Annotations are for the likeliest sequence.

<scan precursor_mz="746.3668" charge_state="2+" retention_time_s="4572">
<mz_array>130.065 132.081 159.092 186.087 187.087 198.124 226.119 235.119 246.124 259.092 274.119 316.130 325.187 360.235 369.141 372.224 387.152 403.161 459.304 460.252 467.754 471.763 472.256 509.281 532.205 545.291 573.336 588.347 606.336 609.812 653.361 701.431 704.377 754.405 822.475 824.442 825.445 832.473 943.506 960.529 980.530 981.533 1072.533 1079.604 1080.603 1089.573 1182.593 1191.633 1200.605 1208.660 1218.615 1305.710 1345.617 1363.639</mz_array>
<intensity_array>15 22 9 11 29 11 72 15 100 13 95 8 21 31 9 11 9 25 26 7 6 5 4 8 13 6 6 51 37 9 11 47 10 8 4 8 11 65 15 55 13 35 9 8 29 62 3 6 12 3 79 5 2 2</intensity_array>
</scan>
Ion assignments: {"360.235": "y3 +GRK", "459.304": "y4 +V", "588.347": "y5 +E", "701.431": "y6 +I", "832.473": "y7 +M", "960.529": "y8 +Q", "1089.573": "y9 +E", "545.291": "y9++", "1218.615": "y10 +E", "609.812": "y10++", "274.119": "b2 +SW", "403.161": "b3 +E", "532.205": "b4 +E", "1345.617": "b11", "943.506": "y8-NH3", "471.763": "y8-H2O++", "472.256": "y8-NH3++", "1200.605": "y10-H2O", "246.124": "a2", "259.092": "int. EE", "316.130": "int. WE", "369.141": "int. EEQ-H2O", "387.152": "int. EEQ", "159.092": "immonium W"}
ID: SWEEQMIEVGRK (confidence 0.99)
Mods: none
Theoretical neutral mass: 1490.7188 Da
Bonds covered: 9 of 11
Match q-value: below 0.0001
Source protein: Transcription factor A, mitochondrial (TFAM, Q00059)
Measured neutral mass: 1490.719 Da
Residues the ladder does not order: S1-W2, G10-R11

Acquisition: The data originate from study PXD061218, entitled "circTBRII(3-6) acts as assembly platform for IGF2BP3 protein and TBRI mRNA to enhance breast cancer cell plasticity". The origin of the sample is Homo sapiens. Experimental condition: strain: MDA-MB-231; material: cell lysate; extract: RNA pull-down with biotinylated antisense probe, on-bead tryptic digest. The protein sample was treated with trypsin for digestion. Instrument: Orbitrap Exploris 480; fragmentation: HCD.